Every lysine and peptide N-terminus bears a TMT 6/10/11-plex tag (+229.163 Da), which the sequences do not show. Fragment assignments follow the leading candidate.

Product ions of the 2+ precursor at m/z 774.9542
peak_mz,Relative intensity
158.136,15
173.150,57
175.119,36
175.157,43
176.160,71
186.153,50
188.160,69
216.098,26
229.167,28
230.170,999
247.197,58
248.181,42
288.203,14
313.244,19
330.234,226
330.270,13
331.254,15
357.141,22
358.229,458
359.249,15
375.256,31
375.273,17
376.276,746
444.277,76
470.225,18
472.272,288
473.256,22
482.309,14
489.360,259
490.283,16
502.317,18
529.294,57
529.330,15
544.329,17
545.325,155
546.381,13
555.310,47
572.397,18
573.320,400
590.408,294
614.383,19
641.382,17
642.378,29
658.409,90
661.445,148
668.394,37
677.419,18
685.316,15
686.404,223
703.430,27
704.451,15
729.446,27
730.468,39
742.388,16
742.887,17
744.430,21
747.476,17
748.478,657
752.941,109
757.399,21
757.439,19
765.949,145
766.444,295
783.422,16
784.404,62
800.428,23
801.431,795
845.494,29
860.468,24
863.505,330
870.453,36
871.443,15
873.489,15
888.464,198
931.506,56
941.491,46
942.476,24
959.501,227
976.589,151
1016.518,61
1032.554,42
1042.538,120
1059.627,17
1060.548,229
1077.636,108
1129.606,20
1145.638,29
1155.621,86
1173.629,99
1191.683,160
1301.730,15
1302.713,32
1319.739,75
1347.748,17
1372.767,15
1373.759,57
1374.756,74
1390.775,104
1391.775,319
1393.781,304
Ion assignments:
mz,ion
376.276,y(1) +K
489.360,y(2) +I
590.408,y(3) +T
661.445,y(4) +A
748.478,y(5) +S
863.505,y(6) +D
976.589,y(7) +I
1077.636,y(8) +T
1191.683,y(9) +N
358.229,b(1) +Q
472.272,b(2) +N
573.320,b(3) +T
686.404,b(4) +I
801.431,b(5) +D
888.464,b(6) +S
959.501,b(7) +A
1060.548,b(8) +T
1173.629,b(9) +I
359.249,y(1)-NH3
572.397,y(3)-H2O
730.468,y(5)-H2O
845.494,y(6)-H2O
1059.627,y(8)-H2O
555.310,b(3)-H2O
668.394,b(4)-H2O
783.422,b(5)-H2O
784.404,b(5)-NH3
870.453,b(6)-H2O
871.443,b(6)-NH3
941.491,b(7)-H2O
942.476,b(7)-NH3
1042.538,b(8)-H2O
1155.621,b(9)-H2O
330.234,a(1)
444.277,a(2)
545.325,a(3)
658.409,a(4)
860.468,a(6)
931.506,a(7)
1032.554,a(8)
1145.638,a(9)
765.949,prec-H2O++
766.444,prec-NH3++
216.098,internal-NT
230.170,tag ion
Assignment: QNTIDSATIK
Reliability: confident
Modifications: only the fixed ones
Elemental formula: C61[13C]8H119N15[15N]2O22
Monoisotopic mass: 1547.8925 Da
Precursor mass error: +0.9 ppm
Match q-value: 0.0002
Source protein: MAP/microtubule affinity-regulating kinase 3 (par-1, A1ZBL9)
Order not fixed by the main ion series: none

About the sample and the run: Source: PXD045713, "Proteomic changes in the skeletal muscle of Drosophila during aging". Species sampled: Drosophila melanogaster. Experimental condition: run type: fraction series; strain: w1118; material: thorax (skeletal muscle), male; mixed conditions: age 1 week and 8 weeks; fraction: 15. Proteins were digested with trypsin. Spectra were acquired by HCD fragmentation; the instrument was Orbitrap Fusion.